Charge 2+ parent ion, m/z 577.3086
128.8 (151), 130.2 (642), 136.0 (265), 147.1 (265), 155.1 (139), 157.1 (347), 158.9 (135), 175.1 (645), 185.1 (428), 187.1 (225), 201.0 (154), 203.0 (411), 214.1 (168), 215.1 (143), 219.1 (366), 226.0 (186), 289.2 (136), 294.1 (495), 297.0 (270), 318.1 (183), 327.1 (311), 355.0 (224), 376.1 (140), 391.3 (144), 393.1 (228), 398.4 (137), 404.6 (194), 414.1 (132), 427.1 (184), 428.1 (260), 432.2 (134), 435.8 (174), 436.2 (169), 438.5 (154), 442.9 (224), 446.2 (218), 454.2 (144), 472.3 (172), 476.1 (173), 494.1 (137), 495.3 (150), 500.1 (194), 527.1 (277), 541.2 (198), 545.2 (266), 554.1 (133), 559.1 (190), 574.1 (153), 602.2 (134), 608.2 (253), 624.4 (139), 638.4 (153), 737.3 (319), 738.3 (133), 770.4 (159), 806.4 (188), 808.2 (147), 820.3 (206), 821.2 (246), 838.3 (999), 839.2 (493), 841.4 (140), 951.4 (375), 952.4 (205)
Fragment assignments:
147.1 → y1
294.1 → y2
393.1 → y3
494.1 → y4
608.2 → y5
737.3 → y6
838.3 → y7
951.4 → y8
203.0 → b2
376.1 → y3-NH3
820.3 → y7-H2O
185.1 → b2-H2O
175.1 → a2
738.3 → y6 isotope
839.2 → y7 isotope
952.4 → y8 isotope
Proposed peptide: TTITENTVFK
Confidence: almost certain
Monoisotopic mass: 1152.6027 Da; Mass error: -0.0 ppm; Backbone bonds with an ion: 8 of 9; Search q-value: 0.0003; From protein: ATPase (AAA+ superfamily)-like (Tery_3115, Q10ZS6); Location: 885-894; Observed mass: 1152.603 Da; Residues the ladder does not order: none

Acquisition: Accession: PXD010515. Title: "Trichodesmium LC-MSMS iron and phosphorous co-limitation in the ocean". The sample originates from Trichodesmium erythraeum IMS101. Conditions of this sample: strain: IMS101. Digestion of the proteins employed trypsin. The spectra were recorded on Orbitrap Fusion. MS2 resolution: low (0.5 m/z tolerance).